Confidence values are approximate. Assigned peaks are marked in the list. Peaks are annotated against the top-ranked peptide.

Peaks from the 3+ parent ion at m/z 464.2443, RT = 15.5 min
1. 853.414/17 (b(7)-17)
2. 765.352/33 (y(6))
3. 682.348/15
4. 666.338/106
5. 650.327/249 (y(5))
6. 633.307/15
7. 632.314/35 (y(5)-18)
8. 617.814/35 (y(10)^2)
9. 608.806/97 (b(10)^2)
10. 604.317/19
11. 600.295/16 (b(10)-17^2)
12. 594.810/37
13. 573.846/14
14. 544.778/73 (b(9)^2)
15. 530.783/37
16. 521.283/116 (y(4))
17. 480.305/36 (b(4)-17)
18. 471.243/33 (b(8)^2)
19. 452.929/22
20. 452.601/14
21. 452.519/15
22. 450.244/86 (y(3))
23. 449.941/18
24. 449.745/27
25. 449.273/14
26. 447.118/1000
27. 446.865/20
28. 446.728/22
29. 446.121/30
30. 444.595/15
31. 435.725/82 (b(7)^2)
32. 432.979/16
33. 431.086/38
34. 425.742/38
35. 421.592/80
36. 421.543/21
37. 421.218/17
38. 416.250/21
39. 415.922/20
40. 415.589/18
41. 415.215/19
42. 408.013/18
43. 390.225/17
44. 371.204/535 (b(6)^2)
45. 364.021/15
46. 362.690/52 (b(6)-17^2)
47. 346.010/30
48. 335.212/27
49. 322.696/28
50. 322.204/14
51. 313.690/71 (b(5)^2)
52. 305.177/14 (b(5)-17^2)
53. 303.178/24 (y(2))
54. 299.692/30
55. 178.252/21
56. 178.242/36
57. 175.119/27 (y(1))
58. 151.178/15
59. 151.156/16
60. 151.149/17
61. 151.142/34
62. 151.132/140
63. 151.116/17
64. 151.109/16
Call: RRLAEDEAFQR, probability 0.99
PTMs: none | Formula: C58H95N21O19 | Mass error: -0.2 ppm | Explained intensity: 42% | Cleavages seen: 7 of 10 | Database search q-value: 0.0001 | From protein: Plectin (PLEC, Q15149) | Location: 2004-2014 | Protein's organism: Homo sapiens | Measured neutral mass: 1389.711 Da | Residues the ladder does not order: R2-E5

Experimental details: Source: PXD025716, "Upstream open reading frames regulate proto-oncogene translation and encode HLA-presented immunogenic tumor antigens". Sample organism: Homo sapiens. Experimental condition: material: CD34-enriched hematopoietic progenitor cells from mobilized blood; clinical group: benign (no hematological malignancy); extract: HLA class I peptides (W6/32 immunoaffinity); method: nano-LC-MS/MS, Orbitrap Fusion Lumos, CID, positive. The spectra come from peptides that were not subjected to protease digestion. Note that fragmentation was by CID.